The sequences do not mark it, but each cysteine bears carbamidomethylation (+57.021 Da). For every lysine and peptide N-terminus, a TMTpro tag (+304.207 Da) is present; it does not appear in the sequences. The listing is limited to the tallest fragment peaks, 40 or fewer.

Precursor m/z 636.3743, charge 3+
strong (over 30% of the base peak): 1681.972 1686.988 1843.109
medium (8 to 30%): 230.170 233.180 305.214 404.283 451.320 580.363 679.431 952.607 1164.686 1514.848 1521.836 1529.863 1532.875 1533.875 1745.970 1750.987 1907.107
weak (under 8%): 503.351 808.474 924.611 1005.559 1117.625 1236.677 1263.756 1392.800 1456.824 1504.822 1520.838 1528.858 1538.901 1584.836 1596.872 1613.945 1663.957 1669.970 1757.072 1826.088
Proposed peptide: KTNM[Oxidation]EVEK
Reliability: 90%
Other possibilities: none close
Mods: oxidation on M4 | Chemical formula: C64[13C]21H146N14[15N]6O25S | Precursor error: -0.2 ppm | Intensity explained: 19% | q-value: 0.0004 | Measured neutral mass: 1906.101 Da | Order not shown by the fragments: K1-N3
Labelled peaks:
intact tag 305.214
y1 451.320
y2 580.363
y3 679.431
y4 808.474
a3 924.611
b3 952.607
y6-64 1005.559
b5-64 1164.686
b6-64 1263.756
b7-64 1392.800
prec 1907.107

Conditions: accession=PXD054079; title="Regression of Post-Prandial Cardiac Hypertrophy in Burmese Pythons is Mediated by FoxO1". This sample is of Python bivittatus origin. The study asks how post-prandial cardiac hypertrophy in Burmese pythons regresses during fasting after a meal. Python ventricular tissue from several feeding timepoints (2 pythons per timepoint, 2 preparations per ventricle) was profiled by TMT-based proteomics alongside transcriptomics, and FoxO1 function was tested in cultured cardiomyocytes treated with post-fed python plasma. Experimental condition: material: heart ventricle tissue; mixed: pooled feeding timepoints (TMT multiplex). Proteolytic enzyme: trypsin. The data come from Q Exactive HF-X. Where isotope peaks gave a fragment's charge, it was converted to its singly charged m/z.